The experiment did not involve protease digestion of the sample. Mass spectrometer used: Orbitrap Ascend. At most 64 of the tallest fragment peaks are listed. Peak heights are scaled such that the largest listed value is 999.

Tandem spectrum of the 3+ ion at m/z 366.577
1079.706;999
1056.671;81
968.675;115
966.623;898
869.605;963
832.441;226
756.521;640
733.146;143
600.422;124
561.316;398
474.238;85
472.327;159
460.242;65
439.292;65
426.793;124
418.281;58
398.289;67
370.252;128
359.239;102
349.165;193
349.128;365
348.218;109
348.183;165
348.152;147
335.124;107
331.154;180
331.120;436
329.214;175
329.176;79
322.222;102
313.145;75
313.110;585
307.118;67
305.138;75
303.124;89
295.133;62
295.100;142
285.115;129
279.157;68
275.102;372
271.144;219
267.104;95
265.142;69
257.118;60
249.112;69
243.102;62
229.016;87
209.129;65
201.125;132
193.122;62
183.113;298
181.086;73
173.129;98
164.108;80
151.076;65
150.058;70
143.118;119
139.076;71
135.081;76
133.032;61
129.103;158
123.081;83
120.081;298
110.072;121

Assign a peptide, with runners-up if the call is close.
EVLRKLRAL
Confidence: 0.99
Also possible: n/a

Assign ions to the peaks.
a2: 201.125
y3: 359.239
internal LRK: 398.289
y7-NH3^2: 426.793
b7-H2O^2: 439.292
y4: 472.327
y5: 600.422
y6: 756.521
y7: 869.605
b8: 966.623
y8: 968.675

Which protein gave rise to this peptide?
Cysteine sulfinic acid decarboxylase (CSAD, Q9Y600), residues 130 to 138.

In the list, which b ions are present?
b8.

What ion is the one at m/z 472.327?
Peak at m/z 472.327, assigned y4: the last 4 residues (LRAL), charge 1+.